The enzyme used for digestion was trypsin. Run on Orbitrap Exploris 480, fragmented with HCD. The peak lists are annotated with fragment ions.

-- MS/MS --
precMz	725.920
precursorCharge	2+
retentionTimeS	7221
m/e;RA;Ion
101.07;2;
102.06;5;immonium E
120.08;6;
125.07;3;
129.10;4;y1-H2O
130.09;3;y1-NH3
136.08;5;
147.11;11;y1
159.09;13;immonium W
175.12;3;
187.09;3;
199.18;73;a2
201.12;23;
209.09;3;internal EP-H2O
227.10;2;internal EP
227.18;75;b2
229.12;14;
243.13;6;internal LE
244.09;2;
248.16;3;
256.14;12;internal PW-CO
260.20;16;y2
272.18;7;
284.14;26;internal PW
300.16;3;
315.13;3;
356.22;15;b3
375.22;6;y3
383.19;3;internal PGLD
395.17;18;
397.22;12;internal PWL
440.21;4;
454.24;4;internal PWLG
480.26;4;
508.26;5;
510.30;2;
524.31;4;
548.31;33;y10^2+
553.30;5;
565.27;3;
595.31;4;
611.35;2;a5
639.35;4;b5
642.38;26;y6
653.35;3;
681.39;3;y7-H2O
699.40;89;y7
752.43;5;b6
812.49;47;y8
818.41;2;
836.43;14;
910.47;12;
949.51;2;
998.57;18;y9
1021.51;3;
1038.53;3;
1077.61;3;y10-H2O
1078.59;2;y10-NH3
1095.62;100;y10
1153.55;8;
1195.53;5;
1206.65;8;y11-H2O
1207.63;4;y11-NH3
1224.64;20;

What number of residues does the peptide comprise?
13 residues long.

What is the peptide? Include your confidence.
LLEPWLGPGLDLK
Chance of being right: 0.99
Probable co-eluting peptide: DLADQWAEYLTK/2 at m/z 726.85, with b2 229.12, y2 248.16, y4 524.31, y5 653.35, y7 910.47, y8 1038.53, y9 1153.55